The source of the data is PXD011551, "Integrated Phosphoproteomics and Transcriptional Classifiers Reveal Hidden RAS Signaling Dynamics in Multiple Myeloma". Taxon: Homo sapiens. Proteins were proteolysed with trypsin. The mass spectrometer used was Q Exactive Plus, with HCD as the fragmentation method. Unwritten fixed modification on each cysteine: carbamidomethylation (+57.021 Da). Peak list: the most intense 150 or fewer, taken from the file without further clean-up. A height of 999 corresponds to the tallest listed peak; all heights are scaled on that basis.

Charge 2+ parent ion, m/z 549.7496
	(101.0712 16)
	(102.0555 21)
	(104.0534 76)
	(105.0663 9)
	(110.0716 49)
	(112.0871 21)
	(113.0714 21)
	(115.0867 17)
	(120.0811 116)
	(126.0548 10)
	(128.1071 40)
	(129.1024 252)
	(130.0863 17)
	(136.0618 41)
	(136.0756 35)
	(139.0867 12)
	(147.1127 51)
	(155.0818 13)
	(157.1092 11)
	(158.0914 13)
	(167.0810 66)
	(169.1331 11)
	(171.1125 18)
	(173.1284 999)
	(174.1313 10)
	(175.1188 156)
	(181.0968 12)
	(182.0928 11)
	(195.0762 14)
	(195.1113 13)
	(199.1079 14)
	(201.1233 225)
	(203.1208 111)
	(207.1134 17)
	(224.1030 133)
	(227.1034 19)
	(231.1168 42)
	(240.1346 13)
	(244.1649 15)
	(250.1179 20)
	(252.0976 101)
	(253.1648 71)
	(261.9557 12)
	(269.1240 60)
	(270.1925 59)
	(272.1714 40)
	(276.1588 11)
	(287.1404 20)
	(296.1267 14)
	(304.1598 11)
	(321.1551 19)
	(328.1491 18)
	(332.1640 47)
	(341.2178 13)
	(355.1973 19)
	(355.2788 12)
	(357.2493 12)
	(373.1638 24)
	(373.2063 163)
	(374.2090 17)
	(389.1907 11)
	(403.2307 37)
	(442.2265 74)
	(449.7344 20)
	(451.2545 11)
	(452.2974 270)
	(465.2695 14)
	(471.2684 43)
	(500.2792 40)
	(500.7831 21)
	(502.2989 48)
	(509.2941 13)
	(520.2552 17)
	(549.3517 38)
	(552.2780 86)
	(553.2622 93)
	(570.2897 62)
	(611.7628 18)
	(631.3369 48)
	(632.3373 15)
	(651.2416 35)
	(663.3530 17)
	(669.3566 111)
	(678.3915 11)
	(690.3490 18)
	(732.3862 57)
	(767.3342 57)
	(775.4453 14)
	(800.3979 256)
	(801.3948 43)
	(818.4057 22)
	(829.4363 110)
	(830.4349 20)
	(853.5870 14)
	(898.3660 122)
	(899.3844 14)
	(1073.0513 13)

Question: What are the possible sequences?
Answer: SIMVQS(ph)PEK (confidence 99%)

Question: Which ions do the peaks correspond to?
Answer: imm Q 101.0712; imm E 102.0555; imm M 104.0534; y1-H2O 129.1024; y1-NH3 130.0863; y1 147.1127; a2 173.1284; a2 isotope 174.1313; int. PE-CO 199.1079; b2 201.1233; int. MV-CO 203.1208; int. PE 227.1034; int. MV 231.1168; y2 276.1588; b3 332.1640; y3-H2O 355.1973; y3 373.2063; y3 isotope 374.2090; y4-H3PO4 442.2265; y5-H3PO4 570.2897; y5-NH3 651.2416; y6-H3PO4 669.3566; y6 767.3342; y7-H3PO4 800.3979; y7-H3PO4 isotope 801.3948; y7 898.3660

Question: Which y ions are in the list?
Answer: y1, y2, y3, y6 and y7.